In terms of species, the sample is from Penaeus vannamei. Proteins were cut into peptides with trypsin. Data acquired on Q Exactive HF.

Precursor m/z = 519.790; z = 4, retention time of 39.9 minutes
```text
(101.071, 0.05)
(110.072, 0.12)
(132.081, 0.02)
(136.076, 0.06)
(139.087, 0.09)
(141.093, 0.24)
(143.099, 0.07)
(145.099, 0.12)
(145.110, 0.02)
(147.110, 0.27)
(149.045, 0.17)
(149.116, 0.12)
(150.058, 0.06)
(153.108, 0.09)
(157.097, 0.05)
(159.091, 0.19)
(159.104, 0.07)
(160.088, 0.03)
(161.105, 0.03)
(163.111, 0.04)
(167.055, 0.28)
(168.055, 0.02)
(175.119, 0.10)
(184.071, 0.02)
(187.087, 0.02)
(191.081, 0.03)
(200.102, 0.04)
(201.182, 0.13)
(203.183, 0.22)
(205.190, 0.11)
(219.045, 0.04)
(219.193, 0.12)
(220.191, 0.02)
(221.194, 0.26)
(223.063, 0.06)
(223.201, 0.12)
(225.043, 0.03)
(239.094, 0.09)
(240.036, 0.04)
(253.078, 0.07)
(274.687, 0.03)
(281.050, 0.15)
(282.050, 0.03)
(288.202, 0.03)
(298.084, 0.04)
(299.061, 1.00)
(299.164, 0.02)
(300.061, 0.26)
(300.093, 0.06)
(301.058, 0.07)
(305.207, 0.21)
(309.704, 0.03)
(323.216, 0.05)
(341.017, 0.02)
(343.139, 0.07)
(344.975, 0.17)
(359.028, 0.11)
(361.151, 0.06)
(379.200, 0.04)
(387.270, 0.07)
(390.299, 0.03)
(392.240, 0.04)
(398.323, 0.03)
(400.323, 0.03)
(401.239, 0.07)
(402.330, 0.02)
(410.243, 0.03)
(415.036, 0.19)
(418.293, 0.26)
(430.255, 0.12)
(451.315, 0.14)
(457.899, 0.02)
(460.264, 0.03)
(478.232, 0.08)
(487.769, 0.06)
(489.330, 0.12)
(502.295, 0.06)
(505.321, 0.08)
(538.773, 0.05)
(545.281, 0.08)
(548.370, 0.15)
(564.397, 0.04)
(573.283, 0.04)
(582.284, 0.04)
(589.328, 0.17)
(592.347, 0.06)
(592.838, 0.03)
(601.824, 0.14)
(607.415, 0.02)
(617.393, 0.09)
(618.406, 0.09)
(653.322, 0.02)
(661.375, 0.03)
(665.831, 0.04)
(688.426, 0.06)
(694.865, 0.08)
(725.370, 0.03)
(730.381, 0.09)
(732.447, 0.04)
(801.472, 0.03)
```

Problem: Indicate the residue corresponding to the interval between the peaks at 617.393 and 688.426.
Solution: The residue mass of alanine (A) is 71.037, which matches the gap of 71.033.

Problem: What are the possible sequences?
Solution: {"[+304.2054]-IAQAWLDDHDRK[+304.2054]": 0.99}

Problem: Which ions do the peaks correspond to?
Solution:
ion	m/z
b1	418.29
Imm-W	159.09
y1	451.32
y7^2	601.82
b2	489.33
y4^2	430.26
Imm-H	110.07
b3	617.39
y9^2	730.38
y8^2	694.87
y6^2	545.28
b4	688.43
y5^2	487.77
Imm-Q	101.07
a1	390.30
y2	607.42

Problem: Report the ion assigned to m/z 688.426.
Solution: Identity of m/z 688.426: b4 - the first 4 residues (IAQA), charge 1+.